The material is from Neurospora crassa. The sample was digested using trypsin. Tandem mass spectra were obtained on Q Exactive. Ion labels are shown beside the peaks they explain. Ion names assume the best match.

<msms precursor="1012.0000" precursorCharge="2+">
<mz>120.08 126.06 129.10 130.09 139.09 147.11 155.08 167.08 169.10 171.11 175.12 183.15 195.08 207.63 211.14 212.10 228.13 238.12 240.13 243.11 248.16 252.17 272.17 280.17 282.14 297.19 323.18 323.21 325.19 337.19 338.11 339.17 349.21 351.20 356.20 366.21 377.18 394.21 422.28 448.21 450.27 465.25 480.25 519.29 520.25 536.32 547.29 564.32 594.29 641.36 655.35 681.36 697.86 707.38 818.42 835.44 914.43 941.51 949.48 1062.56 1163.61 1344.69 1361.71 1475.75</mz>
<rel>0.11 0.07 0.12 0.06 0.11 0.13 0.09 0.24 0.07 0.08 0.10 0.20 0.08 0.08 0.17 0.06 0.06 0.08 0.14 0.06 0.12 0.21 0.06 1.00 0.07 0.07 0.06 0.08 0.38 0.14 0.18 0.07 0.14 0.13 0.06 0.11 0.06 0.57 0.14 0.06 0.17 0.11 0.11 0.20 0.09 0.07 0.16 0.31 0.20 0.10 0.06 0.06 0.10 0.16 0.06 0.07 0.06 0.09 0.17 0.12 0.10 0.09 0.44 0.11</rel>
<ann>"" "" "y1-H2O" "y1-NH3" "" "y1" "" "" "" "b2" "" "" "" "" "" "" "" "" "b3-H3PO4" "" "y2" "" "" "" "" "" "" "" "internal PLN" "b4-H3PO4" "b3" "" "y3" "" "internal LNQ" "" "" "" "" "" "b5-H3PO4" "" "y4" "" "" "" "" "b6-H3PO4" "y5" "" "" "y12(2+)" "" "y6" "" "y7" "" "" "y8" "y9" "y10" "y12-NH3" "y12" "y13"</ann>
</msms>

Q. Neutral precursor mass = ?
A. The calculation (m/z − 1.00728) × 2 returns 2021.985 Da.

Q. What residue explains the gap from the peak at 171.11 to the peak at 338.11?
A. Subtraction gives 167.00, which matches the residue mass of serine (S) with phosphorylation (167.00).

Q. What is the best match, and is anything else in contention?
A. VAS[+79.9663]PLNPTTLNQLNMTTK [99%]